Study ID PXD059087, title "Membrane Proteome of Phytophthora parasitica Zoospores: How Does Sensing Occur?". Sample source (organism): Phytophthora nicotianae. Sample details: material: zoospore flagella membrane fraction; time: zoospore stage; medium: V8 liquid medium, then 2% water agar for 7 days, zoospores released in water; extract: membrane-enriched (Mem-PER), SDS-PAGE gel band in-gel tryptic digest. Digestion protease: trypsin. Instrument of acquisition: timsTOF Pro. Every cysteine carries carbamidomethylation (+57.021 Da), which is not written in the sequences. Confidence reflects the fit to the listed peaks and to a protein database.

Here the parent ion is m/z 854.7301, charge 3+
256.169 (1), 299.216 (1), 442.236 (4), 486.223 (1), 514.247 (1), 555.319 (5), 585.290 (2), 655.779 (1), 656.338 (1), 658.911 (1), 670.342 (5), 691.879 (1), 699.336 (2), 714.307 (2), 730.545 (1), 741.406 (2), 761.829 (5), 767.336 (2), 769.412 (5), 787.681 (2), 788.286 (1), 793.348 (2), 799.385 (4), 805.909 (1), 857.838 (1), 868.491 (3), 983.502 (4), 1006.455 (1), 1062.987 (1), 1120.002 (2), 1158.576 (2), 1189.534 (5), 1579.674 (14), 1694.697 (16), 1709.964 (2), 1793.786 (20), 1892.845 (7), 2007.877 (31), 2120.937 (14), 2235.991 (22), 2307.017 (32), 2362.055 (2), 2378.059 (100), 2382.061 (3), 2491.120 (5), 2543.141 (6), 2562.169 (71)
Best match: AIAADIDVVDGPN(deam)DEGEM(ox)FERPGK
Confidence: tentative
Also possible: AIAADIDVVDGPN(deam)DEGEMFERP(ox)GK - doubtful
The fragments leave the site open.
Precursor neutral mass: 2561.168 Da
Fragment annotation for the first candidate:
  256.169 b_3
  442.236 b_5
  555.319 b_6
  655.779 y_11++
  670.342 b_7
  761.829 y_13++
  769.412 b_8
  868.491 b_9
  983.502 b_10
  1189.534 y_22++
  1579.674 y_14
  1694.697 y_15
  1793.786 y_16
  1892.845 y_17
  2007.877 y_18
  2120.937 y_19
  2235.991 y_20
  2307.017 y_21
  2378.059 y_22
  2491.120 y_23
  2562.169 parent